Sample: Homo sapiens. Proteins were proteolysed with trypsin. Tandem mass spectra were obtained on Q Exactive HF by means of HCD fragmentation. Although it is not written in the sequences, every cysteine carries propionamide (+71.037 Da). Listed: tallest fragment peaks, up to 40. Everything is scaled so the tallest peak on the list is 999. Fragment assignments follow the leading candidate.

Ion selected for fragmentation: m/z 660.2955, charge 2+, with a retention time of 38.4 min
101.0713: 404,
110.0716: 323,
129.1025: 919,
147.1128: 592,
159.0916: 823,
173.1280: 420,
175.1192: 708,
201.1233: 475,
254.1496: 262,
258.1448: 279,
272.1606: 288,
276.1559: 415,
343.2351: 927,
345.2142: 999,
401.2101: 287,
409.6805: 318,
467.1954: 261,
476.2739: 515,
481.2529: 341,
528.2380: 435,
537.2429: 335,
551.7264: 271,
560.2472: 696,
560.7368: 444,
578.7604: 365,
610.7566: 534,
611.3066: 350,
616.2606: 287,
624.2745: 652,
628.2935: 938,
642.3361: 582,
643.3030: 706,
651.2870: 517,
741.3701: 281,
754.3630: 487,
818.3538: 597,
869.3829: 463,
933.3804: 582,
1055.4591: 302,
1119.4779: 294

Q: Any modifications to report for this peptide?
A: Yes, report oxidation on M10.

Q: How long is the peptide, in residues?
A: 12 residues long.

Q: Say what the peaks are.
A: y1 = 175.1192; y5 = 537.2429; y6 = 624.2745; y8 = 818.3538; y8^2+ = 409.6805; y9 = 933.3804; y9^2+ = 467.1954; y11^2+ = 610.7566; b2 = 201.1233; y9-64 = 869.3829; y10-64 = 1055.4591; y11-64^2+ = 578.7604; a2 = 173.1280; prec-64^2+ = 628.2935; prec-18^2+ = 651.2870; immonium H = 110.0716; immonium W = 159.0916

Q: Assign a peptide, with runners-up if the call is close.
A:
1. VTWDGHSGSM(ox)AR	firm

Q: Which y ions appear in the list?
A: y1, y5, y6, y8, y9 and y11.

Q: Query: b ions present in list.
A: b2.